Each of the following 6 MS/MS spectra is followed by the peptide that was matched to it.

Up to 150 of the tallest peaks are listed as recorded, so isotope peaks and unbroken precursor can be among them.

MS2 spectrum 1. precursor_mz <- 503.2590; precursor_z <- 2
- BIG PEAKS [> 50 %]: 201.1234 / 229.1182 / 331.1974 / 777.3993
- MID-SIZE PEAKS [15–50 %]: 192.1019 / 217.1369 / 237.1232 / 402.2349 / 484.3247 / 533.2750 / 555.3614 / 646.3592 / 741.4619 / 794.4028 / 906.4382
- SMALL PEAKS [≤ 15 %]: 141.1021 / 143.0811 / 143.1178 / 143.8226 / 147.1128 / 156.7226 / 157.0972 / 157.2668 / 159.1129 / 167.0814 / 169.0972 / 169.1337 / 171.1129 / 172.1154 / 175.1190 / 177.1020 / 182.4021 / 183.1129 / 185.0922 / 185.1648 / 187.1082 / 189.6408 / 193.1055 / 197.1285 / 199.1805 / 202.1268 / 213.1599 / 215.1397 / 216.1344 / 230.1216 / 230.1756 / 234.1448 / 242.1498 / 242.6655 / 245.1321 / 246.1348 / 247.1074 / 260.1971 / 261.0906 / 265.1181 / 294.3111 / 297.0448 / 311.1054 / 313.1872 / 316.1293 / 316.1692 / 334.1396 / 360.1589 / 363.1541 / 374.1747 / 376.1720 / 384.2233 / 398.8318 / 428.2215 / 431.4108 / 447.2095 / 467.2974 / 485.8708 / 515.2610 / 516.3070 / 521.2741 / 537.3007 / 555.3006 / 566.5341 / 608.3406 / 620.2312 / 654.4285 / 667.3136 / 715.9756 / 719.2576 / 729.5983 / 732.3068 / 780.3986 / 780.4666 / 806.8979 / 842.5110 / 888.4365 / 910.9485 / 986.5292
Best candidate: VEMLMAPSK
Confidence: 99%
Other candidates: nothing close
Formula: C43H76N10O13S2; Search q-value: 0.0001; Species: Mus musculus; Measured neutral mass: 1004.503 Da; Residues whose order the peaks leave open: none
Fragment matches:
mz,ion
141.10,AP-CO internal
147.11,y1
157.10,PS-CO internal
167.08,PS-H2O internal
169.10,AP internal
185.09,PS internal
201.12,a2
202.13,a2 M+1
216.13,y2-H2O
217.14,ML-CO internal
229.12,b2
230.12,b2 M+1
234.14,y2
245.13,ML internal
246.13,ML internal M+1
261.09,EM internal
313.19,y3-H2O
316.17,LMA internal
331.20,y3
360.16,b3
374.17,EML internal
376.17,MLM internal
384.22,y4-H2O
402.23,y4
447.21,MLMA internal
515.26,y5-H2O
533.28,y5
646.36,y6
777.40,y7
888.44,y8-H2O
906.44,y8

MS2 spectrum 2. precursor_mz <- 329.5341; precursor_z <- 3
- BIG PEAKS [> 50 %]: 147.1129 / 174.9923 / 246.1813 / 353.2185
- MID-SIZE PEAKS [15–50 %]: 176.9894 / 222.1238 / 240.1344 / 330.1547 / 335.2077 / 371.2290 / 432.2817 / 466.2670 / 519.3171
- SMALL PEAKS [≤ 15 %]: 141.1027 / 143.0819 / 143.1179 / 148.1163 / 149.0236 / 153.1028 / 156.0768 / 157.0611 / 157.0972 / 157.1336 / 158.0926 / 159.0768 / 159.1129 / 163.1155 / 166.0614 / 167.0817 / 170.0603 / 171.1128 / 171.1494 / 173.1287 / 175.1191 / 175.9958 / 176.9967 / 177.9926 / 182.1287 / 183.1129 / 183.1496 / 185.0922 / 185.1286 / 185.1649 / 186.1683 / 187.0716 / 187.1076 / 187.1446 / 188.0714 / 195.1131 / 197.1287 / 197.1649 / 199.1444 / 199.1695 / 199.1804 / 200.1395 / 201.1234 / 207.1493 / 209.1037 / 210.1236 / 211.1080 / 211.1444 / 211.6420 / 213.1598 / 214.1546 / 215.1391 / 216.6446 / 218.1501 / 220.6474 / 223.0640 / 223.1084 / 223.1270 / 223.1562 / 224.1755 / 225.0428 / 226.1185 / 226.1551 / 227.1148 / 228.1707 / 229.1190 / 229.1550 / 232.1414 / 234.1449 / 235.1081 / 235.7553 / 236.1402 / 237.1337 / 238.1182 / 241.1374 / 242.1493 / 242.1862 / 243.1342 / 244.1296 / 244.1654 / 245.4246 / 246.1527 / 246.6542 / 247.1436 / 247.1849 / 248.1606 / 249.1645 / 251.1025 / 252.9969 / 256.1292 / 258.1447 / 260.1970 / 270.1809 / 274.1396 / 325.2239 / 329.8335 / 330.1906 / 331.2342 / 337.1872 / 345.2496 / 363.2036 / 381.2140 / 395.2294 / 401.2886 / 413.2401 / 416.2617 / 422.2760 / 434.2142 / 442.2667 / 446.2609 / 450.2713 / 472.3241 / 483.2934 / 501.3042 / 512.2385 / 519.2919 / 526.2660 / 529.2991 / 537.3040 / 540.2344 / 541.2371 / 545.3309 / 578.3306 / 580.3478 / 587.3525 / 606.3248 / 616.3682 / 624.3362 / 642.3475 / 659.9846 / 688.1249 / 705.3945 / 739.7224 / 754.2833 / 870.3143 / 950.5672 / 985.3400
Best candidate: EKLPSSVVK
Confidence: 99%
Other candidates: nothing close
Formula: C44H79N11O14; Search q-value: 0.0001; Species: Mus musculus; Measured neutral mass: 985.580 Da; Residues whose order the peaks leave open: E1-K2
Fragment matches:
mz,ion
147.11,y1
148.12,y1 M+1
157.10,PS-CO internal
159.11,SV-CO internal
167.08,PS-H2O internal
171.15,VV-CO internal
173.13,y3++
183.15,LP-CO internal
185.09,PS internal
187.11,SV internal
199.14,VV internal
211.14,LP internal
216.64,y4++
228.17,y2-H2O
229.16,y2-NH3
240.13,b2-H2O
241.14,b2-H2O M+1
242.19,KL internal
246.18,y2
247.18,y2 M+1
256.13,SSV-H2O internal
258.14,b2
274.14,SSV internal
345.25,y3
353.22,b3-H2O
371.23,b3
432.28,y4
450.27,b4-H2O
501.30,y5-H2O
519.32,y5
537.30,b5-H2O
616.37,y6
624.34,b6-H2O
642.35,b6

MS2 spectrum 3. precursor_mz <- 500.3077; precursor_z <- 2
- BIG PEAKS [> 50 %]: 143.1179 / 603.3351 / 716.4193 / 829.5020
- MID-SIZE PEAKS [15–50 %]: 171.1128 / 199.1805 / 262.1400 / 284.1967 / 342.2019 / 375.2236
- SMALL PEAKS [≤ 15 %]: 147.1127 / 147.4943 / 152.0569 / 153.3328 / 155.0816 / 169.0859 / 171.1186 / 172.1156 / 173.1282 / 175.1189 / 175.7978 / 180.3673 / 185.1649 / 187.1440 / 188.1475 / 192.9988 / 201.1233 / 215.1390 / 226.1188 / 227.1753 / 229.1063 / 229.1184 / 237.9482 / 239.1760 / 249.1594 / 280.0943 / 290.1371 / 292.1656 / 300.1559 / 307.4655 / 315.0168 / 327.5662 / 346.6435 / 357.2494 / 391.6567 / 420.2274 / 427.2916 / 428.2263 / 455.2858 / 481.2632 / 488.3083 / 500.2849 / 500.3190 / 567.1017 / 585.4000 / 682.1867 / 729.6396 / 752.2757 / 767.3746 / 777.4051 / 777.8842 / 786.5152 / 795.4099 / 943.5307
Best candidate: GLILDLLDK
Confidence: 99%
Other candidates: nothing close
Formula: C46H82N10O14; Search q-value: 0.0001; Species: Mus musculus; Measured neutral mass: 998.601 Da; Residues whose order the peaks leave open: G1-L2
Fragment matches:
mz,ion
143.12,a2
147.11,y1
171.11,b2
172.12,b2 M+1
199.18,LI-CO internal
201.12,LD-CO internal
227.18,LI internal
229.12,LD internal
262.14,y2
284.20,b3
342.20,ILD internal
375.22,y3
455.29,LILD internal
488.31,y4
603.34,y5
716.42,y6
829.50,y7

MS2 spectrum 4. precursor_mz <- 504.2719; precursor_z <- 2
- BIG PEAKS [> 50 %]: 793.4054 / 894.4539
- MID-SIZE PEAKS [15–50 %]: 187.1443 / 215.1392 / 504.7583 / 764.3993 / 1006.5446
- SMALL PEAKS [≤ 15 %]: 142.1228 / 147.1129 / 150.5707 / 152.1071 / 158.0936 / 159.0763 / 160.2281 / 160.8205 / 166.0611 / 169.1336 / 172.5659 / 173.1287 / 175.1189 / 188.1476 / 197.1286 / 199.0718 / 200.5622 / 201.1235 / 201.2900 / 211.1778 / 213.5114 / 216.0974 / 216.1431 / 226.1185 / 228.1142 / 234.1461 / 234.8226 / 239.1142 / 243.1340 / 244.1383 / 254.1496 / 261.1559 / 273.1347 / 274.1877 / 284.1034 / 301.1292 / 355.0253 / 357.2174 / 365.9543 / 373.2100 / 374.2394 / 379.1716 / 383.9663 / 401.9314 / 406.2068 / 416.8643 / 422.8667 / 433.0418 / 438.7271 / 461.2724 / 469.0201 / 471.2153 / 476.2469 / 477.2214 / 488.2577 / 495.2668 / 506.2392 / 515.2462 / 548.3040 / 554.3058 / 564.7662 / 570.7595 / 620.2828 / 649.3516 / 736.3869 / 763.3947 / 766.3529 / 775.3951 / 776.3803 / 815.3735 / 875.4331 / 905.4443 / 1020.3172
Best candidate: LTGSTSSLNK
Confidence: 99%
Other candidates: nothing close
Formula: C41H74N12O17; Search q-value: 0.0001; Species: Mus musculus; Measured neutral mass: 1006.529 Da; Residues whose order the peaks leave open: none
Fragment matches:
mz,ion
147.11,y1
159.08,TG internal
173.13,SL-CO internal
187.14,a2
188.15,a2 M+1
197.13,b2-H2O
201.12,SL internal
215.14,b2
216.14,b2 M+1
254.15,b3-H2O
261.16,y2
357.22,y3-NH3
374.24,y3
438.73,y9-H2O++
461.27,y4
495.27,parent-H2O++
548.30,y5
649.35,y6
736.39,y7
775.40,y8-H2O
776.38,y8-NH3
793.41,y8
894.45,y9

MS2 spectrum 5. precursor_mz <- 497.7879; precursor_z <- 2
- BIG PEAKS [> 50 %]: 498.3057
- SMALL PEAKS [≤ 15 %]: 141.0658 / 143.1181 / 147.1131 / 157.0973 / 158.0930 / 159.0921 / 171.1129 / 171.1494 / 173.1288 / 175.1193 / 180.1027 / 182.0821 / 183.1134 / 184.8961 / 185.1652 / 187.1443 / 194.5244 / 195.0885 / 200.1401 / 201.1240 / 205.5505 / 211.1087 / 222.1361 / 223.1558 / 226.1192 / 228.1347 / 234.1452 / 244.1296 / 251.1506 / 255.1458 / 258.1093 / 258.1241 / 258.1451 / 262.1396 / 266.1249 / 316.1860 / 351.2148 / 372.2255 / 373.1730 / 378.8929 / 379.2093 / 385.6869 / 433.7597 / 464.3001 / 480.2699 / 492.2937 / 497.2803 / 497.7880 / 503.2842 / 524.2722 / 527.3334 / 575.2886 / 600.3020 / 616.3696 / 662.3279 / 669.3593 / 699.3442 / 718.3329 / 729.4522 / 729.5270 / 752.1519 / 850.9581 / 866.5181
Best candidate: AGHLILQDK
Confidence: 99%
Other candidates: nothing close
Formula: C44H75N13O13; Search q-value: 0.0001; Species: Mus musculus; Measured neutral mass: 993.561 Da; Residues whose order the peaks leave open: A1-G2, L6-Q7
Fragment matches:
mz,ion
147.11,y1
195.09,GH internal
223.16,HL-CO internal
244.13,y2-H2O
251.15,HL internal
262.14,y2
266.12,b3
351.21,a4
373.17,y3-NH3
379.21,b4
433.76,y7++
464.30,a5
492.29,b5
497.79,parent++
503.28,y4
616.37,y5
729.45,y6
866.52,y7

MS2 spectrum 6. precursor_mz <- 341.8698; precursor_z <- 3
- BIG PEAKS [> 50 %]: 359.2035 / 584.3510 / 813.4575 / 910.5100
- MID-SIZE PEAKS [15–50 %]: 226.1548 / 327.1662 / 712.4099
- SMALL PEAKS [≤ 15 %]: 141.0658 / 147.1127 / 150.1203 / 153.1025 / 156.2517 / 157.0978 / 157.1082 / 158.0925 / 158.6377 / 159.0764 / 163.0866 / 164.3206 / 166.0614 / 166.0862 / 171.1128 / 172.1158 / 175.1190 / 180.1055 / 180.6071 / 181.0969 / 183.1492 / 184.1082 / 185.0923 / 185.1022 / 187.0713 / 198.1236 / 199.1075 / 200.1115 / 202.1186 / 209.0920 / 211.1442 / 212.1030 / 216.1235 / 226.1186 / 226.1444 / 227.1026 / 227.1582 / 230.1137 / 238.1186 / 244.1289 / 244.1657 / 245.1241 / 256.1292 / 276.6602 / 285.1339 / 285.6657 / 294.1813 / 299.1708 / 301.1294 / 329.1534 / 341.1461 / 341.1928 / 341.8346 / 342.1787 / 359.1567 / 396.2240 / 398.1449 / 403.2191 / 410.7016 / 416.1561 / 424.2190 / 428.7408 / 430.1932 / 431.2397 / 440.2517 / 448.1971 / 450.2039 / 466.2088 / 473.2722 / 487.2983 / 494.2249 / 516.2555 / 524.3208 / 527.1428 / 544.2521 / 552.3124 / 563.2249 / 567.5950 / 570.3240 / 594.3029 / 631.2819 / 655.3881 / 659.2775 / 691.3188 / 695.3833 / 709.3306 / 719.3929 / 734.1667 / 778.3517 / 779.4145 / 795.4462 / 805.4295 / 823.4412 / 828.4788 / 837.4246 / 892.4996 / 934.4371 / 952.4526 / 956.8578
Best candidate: LPTGAPKPSR
Confidence: 99%
Other candidates: nothing close
Formula: C45H78N14O13; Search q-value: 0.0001; Species: Mus musculus; Measured neutral mass: 1022.588 Da; Residues whose order the peaks leave open: P8-S9
Fragment matches:
mz,ion
141.07,TG-H2O internal
157.10,PS-CO internal
157.11,y1-H2O
158.09,y1-NH3
159.08,TG internal
171.11,PT-CO internal
172.12,PT-CO internal M+1
175.12,y1
180.11,y3++
180.61,y3++ M+1
181.10,PT-H2O internal
183.15,a2
185.09,PS internal
199.11,PT internal
200.11,PT internal M+1
211.14,b2
212.10,TGA-H2O internal
226.12,GAP internal
226.15,PK internal
227.16,PK internal M+1
230.11,TGA internal
238.12,PTG-H2O internal
245.12,y2-NH3
256.13,PTG internal
294.18,b3-H2O
327.17,PTGA internal
341.19,y3-H2O
359.20,y3
424.22,PTGAP internal
440.25,b5
487.30,y4
552.31,PTGAPK internal
584.35,y5
655.39,y6
695.38,y7-NH3
712.41,y7
795.45,y8-H2O
813.46,y8
892.50,y9-H2O
910.51,y9

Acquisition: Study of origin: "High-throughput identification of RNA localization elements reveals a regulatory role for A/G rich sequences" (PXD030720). Taxon: Mus musculus. Desthiobiotinylated in vitro transcribed RNA probes on streptavidin beads incubated with differentiated CAD or N2a cell lysate; eluates TCA-precipitated, microwave-assisted trypsin digestion; nanoAcquity UPLC with Q Exactive, HCD; MaxQuant label-free. For digestion, trypsin was used. Spectrometer: Q Exactive HF. The software merged each recognised isotope cluster into one peak at charge 1.